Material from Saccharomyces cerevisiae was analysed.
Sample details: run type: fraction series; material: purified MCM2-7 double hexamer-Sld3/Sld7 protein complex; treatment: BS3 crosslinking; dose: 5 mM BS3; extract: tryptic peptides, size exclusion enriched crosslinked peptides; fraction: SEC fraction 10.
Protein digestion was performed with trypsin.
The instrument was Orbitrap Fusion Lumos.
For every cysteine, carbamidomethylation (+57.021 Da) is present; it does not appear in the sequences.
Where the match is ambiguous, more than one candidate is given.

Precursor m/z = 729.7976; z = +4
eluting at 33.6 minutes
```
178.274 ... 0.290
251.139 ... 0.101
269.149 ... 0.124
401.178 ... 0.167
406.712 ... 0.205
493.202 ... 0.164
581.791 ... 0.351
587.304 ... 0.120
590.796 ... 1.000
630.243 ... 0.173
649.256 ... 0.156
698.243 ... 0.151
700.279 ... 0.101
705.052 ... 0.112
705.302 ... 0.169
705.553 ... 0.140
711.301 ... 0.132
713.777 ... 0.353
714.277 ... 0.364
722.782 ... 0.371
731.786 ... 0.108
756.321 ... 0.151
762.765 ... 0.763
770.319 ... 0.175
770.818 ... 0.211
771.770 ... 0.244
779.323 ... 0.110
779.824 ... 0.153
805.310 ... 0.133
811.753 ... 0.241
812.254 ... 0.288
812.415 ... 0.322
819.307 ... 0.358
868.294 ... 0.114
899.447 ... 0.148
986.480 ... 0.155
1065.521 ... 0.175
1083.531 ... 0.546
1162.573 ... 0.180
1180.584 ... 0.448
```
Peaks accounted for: y4 = 587.30, y6 = 812.42, y6²⁺ = 406.71, y7 = 899.45, y8 = 986.48, y9 = 1083.53, y10 = 1180.58, y10²⁺ = 590.80, b6²⁺ = 401.18, b12²⁺ = 811.75, b13²⁺ = 868.29, y9-H2O = 1065.52, y10-H2O = 1162.57, y10-H2O²⁺ = 581.79, b8-H3PO4²⁺ = 493.20, b11-H3PO4²⁺ = 698.24, b12-H3PO4²⁺ = 762.77, b13-H3PO4²⁺ = 819.31, precursor-H3PO4⁴⁺ = 705.05, precursor-H3PO4⁴⁺ 13C = 705.30, precursor-H3PO4⁴⁺ 13C2 = 705.55, b12²⁺ 13C = 812.25
Ranking:
1) RREEDDS[Phospho]DS[Phospho]ENELPPSSPQQHFR selected as M+1 (90%)
Formula: C112H173N37O51P2
Monoisotopic mass: 2914.1556 Da
Intensity explained: 65%
Taxon: Saccharomyces cerevisiae
Residues whose order the peaks leave open: R1-D6, S7-E12, P18-Q19, Q20-R23